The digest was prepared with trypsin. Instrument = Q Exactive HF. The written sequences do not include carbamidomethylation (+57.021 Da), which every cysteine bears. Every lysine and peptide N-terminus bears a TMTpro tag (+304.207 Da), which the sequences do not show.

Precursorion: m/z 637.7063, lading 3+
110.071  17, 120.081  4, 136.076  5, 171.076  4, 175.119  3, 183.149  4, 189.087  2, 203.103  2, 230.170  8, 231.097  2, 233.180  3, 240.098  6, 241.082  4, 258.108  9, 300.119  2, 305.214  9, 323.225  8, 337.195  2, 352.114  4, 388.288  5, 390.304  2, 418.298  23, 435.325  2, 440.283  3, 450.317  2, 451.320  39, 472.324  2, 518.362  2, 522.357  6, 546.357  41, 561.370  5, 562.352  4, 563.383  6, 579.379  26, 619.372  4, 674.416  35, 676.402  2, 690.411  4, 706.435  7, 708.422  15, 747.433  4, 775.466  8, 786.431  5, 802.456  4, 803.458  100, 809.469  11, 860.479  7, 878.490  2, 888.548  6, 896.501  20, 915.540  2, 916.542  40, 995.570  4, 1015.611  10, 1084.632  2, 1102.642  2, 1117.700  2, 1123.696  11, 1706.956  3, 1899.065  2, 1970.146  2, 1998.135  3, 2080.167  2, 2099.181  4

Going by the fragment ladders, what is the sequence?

At charge 3+, a precursor m/z of 637.7063 gives a neutral mass of 1910.097 Da.

y-ion ladder, read starting at the C-terminus, from H2O plus a proton (19.018):
y1 451.320: +432.302 = K(+304.21)
y2 579.379: +128.059 = Q
y3 708.422: +129.043 = E
y4 809.469: +101.047 = T
y5 896.501: +87.032 = S
y6 995.570: +99.069 = V
Step from the last y ion to MH+: 915.53 = a gap of unknown composition

b series, read from the N-terminus, starting from a proton (1.007):
b1 418.298: +417.291 = L/I with the terminal +304.21
b2 546.357: +128.059 = Q
b3 674.416: +128.059 = Q
b4 803.458: +129.042 = E
b5 916.542: +113.084 = L/I
b6 1015.611: +99.069 = V
b7 1102.642: +87.031 = S

Peptide match LQQELVSTEQK; calc. mass 1910.097 Da. These steps cannot tell L from I.

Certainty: 99%
Assigned peaks: 803.46 -> b4 | 546.36 -> b2 | 916.54 -> b5 | 451.32 -> y1 | 674.42 -> b3 | 579.38 -> y2 | 418.30 -> b1 | 896.50 -> y5 | 708.42 -> y3 | 809.47 -> y4 | 1015.61 -> b6 | 258.11 -> internal QE | 305.21 -> whole tag | 775.47 -> a4 | 240.10 -> internal QE-H2O | 888.55 -> a5 | 786.43 -> b4-NH3 | 561.37 -> y2-H2O | 690.41 -> y3-H2O | 995.57 -> y6 | 562.35 -> y2-NH3 | 171.08 -> internal ST-H2O | 390.30 -> a1 | 878.49 -> y5-H2O | 203.10 -> internal TE-CO | 1084.63 -> b7-H2O | 518.36 -> a2 | 231.10 -> internal TE | 1102.64 -> b7 | 189.09 -> internal ST